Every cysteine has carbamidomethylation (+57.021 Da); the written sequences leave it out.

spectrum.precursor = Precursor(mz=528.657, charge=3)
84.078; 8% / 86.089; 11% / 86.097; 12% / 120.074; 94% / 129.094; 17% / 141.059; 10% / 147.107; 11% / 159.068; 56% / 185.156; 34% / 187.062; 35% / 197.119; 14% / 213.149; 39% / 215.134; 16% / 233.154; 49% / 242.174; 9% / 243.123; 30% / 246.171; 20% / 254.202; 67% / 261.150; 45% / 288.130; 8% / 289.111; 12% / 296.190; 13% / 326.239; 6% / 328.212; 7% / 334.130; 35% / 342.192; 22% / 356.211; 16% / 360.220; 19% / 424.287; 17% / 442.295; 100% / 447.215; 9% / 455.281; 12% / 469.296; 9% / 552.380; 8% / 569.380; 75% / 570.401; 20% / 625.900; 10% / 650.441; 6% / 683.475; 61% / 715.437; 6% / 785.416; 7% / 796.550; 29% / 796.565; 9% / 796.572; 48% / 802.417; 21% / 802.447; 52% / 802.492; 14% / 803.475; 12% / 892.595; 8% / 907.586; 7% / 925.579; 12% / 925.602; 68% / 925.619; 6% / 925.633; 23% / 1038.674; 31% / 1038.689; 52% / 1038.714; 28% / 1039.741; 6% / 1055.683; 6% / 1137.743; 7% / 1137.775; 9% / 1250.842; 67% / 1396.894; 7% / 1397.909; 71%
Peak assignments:
ion	m/z
y4	442.295
y5 +K	570.401
y6 +L	683.475
y7 +I	796.565
y8 +E	925.602
y9 +L	1038.689
y10 +V	1137.775
y10(2+)	569.380
y11 +L	1250.842
y12 +F	1397.909
y4-H2O	424.287
y8-H2O	907.586
imm L/I	86.097
Proposed peptide: DAFLVLEILKPVVK (confidence 0.99)
Bond coverage: 9 of 13
Precursor neutral mass: 1582.949 Da
Order not shown by the fragments: D1-A2, P11-K14

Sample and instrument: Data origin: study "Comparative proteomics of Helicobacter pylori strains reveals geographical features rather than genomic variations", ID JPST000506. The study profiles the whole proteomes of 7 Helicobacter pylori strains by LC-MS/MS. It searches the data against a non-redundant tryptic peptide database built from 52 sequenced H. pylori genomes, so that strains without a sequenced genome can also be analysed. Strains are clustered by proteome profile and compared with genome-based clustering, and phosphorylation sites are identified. Digestion: trypsin.